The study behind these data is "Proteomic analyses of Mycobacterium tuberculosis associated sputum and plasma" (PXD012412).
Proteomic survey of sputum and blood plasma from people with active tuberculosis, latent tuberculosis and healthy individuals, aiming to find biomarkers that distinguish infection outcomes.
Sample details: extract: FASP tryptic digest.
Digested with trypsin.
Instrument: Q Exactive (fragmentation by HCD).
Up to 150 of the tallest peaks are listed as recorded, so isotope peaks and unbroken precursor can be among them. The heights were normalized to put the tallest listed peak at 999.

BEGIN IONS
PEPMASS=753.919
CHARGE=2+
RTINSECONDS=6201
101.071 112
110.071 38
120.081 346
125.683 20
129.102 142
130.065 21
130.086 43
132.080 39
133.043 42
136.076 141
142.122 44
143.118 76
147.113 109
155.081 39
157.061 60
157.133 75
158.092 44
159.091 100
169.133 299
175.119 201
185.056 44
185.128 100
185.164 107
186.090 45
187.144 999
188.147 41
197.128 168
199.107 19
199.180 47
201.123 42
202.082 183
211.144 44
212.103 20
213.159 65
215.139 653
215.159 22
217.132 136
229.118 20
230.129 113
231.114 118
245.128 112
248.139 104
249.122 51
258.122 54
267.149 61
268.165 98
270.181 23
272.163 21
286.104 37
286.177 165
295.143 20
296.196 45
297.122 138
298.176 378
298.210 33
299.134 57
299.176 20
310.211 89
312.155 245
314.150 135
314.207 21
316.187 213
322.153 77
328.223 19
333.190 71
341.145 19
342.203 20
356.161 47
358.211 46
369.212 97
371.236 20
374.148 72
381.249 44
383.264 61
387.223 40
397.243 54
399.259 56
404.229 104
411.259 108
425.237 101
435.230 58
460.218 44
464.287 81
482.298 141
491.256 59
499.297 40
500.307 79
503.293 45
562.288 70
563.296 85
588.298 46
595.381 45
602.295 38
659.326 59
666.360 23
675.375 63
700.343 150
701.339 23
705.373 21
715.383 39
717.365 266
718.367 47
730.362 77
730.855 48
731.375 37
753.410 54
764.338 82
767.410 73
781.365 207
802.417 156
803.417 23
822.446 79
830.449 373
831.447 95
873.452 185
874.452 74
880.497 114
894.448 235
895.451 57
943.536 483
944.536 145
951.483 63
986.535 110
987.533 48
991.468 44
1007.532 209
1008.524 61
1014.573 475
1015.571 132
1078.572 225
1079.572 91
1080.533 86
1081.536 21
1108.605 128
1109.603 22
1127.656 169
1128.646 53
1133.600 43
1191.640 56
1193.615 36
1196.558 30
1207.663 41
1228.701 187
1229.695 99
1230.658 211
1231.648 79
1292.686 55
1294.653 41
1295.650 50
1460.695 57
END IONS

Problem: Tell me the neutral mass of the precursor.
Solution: 1505.823 Da, where the mass equals 2 times (m/z − 1.00728).

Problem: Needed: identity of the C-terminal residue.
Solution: Arginine (R)

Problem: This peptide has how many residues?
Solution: Its length is 12 residues.

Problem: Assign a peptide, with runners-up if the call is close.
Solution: TLTLALIW[+31.9898]QLM[+15.9949]R, probability 0.90

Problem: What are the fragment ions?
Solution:
101.071: imm(Q)
158.092: y1-NH3
159.091: imm(W)
175.119: y1
187.144: a2
188.147: a2 isotope
197.128: b2-H2O
215.139: b2
268.165: int. TLA-H2O
286.177: int. TLA
298.176: b3-H2O
298.210: int. LAL
310.211: int. LTL-H2O
316.187: b3
322.153: y2
328.223: int. LTL
371.236: y3-CH4SO
399.259: int. LTLA
411.259: b4-H2O
460.218: int. IW[+31.9898]Q
482.298: b5-H2O
499.297: y4-CH4SO
500.307: b5
563.296: y4
595.381: b6-H2O
717.365: y5-CH4SO
718.367: y5-CH4SO isotope
764.338: y5-NH3
781.365: y5
830.449: y6-CH4SO
831.447: y6-CH4SO isotope
894.448: y6
895.451: y6 isotope
943.536: y7-CH4SO
944.536: y7-CH4SO isotope
1007.532: y7
1014.573: y8-CH4SO
1015.571: y8-CH4SO isotope
1078.572: y8
1079.572: y8 isotope
1127.656: y9-CH4SO
1228.701: y10-CH4SO
1229.695: y10-CH4SO isotope

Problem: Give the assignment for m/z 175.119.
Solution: mz=175.119; ion=y1; description=the last residue (R), charge 1+

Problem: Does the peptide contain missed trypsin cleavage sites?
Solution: Count: 0.